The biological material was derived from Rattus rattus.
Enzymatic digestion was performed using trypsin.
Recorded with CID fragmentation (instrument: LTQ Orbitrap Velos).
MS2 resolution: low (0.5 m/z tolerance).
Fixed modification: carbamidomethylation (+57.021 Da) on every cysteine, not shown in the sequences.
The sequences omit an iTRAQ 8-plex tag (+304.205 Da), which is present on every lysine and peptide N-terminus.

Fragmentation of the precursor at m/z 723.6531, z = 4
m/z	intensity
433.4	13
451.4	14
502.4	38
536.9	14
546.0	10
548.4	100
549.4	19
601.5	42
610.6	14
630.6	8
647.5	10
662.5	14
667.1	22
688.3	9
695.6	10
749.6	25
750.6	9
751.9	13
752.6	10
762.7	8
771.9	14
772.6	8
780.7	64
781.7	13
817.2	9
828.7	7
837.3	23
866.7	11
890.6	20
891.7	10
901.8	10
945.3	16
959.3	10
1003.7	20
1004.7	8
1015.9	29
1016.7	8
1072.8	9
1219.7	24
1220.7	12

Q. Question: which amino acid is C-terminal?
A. Lysine, written K.

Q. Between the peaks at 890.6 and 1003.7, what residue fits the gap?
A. Spacing 113.1 -> leucine or isoleucine (L/I), residue mass 113.1.

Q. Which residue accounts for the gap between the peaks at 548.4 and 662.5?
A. Observed difference: 114.1. Matching residue: asparagine (N). Residue mass: 114.0.

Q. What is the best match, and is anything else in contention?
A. QTLDQLSEIGQDVGQLLSNPK (confidence 0.99)

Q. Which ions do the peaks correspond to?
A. b_1+ (433.4), y_1+ (451.4), b_6++ (502.4), y_2+ (548.4), y_2+ iso1 (549.4), b_8++ (610.6), b_3+ (647.5), y_3+ (662.5), y_10++ (688.3), b_10++ (695.6), y_4+ (749.6), y_4+ iso1 (750.6), y_11++ (751.9), y_12++ (780.7), b_12++ (817.2), y_13++ (837.3), b_13++ (866.7), b_5+ (890.6), b_5+ iso1 (891.7), y_14++ (901.8), y_15++ (945.3), b_15++ (959.3), b_6+ (1003.7), b_6+ iso1 (1004.7), b_16++ (1015.9), b_8+ (1219.7), b_8+ iso1 (1220.7)

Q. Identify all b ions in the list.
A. b1, b3, b5, b6, b8, b10, b12, b13, b15 and b16.